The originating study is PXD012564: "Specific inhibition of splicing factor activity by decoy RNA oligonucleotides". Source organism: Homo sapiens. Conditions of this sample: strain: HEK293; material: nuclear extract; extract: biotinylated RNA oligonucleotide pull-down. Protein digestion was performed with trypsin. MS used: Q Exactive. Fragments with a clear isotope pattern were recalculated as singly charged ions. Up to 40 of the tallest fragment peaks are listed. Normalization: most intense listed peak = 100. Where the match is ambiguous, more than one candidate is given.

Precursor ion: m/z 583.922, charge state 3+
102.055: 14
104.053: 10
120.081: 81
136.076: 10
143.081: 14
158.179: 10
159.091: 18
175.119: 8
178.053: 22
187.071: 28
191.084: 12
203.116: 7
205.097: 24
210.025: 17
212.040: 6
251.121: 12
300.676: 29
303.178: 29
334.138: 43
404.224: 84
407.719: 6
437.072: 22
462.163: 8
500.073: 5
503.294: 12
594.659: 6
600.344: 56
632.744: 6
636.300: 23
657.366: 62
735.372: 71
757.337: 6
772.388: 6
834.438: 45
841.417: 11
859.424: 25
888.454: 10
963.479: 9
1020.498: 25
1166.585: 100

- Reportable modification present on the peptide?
  Negative.

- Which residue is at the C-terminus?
  The residue is arginine (R).

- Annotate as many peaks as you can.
  175.119: y1, 303.178: y3, 404.224: y4, 503.294: y5, 600.344: y6, 300.676: y6^2+, 657.366: y7, 772.388: y8, 859.424: y9, 462.163: b4, 841.417: y9-H2O, 757.337: y15-H2O^2+, 191.084: a2, 102.055: immonium E, 104.053: immonium M, 159.091: immonium W

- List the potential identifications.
  SMQDGWGESDGPVTGAR - 99%

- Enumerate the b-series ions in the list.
  b4.

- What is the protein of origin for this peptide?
  Trinucleotide repeat-containing gene 6B protein (TNRC6B, Q9UPQ9), residues 992 to 1008.